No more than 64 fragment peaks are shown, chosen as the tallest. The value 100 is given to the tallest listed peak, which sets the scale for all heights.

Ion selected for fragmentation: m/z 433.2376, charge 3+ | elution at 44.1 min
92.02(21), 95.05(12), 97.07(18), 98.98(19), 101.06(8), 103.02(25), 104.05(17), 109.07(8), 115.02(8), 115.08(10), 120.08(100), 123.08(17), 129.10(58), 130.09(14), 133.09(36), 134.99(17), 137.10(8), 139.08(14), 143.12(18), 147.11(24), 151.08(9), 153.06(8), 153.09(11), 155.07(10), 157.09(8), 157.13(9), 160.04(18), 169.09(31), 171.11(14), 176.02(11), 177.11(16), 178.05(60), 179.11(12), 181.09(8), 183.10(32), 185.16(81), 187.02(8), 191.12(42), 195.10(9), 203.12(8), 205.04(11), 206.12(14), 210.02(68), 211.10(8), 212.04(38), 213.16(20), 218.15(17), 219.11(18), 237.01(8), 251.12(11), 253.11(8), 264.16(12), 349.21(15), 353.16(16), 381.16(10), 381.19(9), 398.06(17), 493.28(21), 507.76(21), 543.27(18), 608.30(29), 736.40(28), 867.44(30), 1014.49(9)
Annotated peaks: {"y1": 147.11, "y2": 218.15, "y4": 493.28, "y5": 608.30, "y6": 736.40, "y7": 867.44, "y8++": 507.76, "y9++": 543.27, "b2": 213.16, "y1-H2O": 129.10, "y1-NH3": 130.09, "a2": 185.16, "immonium M": 104.05, "immonium F": 120.08}
Match: LVAFMKDFQAK [almost certain]
Modified residues: none
Chemical formula: C61H96N14O15S
Calculated monoisotopic mass: 1296.6900 Da
Mass error: +0.7 ppm
Neutral mass: 1296.691 Da

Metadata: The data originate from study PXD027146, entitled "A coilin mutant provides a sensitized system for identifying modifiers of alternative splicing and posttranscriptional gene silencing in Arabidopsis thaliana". Source organism: Arabidopsis thaliana. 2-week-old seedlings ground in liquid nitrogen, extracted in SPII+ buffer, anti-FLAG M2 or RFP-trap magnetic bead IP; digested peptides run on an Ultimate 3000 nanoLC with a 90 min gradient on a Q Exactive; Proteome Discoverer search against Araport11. Sample conditions: strain: Col-0; material: seedlings; time: 2 weeks old. Peptides were generated by digestion with trypsin. MS instrument: Q Exactive | fragmentation: HCD.